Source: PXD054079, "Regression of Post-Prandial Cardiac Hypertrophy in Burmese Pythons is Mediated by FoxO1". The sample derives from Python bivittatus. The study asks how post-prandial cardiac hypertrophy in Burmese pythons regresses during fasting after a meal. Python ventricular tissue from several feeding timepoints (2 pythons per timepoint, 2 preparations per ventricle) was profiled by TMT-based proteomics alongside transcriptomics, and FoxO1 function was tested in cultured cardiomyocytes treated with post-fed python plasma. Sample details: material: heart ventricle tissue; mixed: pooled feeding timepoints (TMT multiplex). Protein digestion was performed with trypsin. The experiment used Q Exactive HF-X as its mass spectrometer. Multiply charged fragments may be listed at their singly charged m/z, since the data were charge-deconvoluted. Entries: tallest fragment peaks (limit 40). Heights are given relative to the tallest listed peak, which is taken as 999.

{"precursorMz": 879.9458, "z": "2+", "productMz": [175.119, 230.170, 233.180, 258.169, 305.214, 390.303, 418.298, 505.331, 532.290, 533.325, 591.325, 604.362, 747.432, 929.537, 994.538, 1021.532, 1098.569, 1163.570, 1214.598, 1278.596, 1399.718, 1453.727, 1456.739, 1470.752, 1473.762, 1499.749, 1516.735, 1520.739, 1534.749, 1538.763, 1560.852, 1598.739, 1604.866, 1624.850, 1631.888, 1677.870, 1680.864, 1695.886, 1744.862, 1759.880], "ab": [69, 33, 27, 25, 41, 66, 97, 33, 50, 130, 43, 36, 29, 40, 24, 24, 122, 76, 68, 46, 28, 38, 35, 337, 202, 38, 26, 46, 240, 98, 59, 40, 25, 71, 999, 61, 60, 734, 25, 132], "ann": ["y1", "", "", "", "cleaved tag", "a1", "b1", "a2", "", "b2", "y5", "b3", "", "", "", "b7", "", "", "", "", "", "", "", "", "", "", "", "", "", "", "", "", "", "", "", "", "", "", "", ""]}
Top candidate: [TMTpro]-IDAM[Oxidation]NGVM[Oxidation]GPYVR (90%)
Modifications: a TMTpro tag on the N-terminus, oxidation on M4 and oxidation on M8
Calculated mass: 1757.8765 Da
Error: +0.3 ppm
Cleavages seen: 6 of 12
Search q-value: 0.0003
Protein's organism: Python bivittatus